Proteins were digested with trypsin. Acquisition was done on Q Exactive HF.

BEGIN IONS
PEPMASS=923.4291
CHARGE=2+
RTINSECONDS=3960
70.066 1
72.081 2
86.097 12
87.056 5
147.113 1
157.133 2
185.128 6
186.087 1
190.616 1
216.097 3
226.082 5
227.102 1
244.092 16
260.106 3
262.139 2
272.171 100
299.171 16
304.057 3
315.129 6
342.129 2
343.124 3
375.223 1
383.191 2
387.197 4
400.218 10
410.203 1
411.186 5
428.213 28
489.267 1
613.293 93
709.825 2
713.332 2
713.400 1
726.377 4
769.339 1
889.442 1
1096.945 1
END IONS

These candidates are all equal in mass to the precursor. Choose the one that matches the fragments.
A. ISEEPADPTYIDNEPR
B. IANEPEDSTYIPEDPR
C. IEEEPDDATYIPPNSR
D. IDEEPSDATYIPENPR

B fits best. Matched b and y ions: 1 for A, 10 for B, 0 for C and 1 for D.

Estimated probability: 0.99
Fragment assignments:
* 272.171 = y2
* 613.293 = y5
* 428.213 = b4
* 244.092 = int(NE)
* 299.171 = b3
* 86.097 = L/I immonium
* 400.218 = a4
* 185.128 = b2
* 315.129 = int(ANE)
* 87.056 = N immonium
* 411.186 = b4-NH3
* 226.082 = int(NE-H2O)
* 726.377 = y6
* 387.197 = y3
* 216.097 = int(NE-CO)
* 709.825 = y12²⁺
* 342.129 = int(PED)
* 157.133 = a2
* 227.102 = int(EP)
* 769.339 = b7
* 186.087 = int(AN)
* 410.203 = b4-H2O
* 889.442 = y7
* 70.066 = P immonium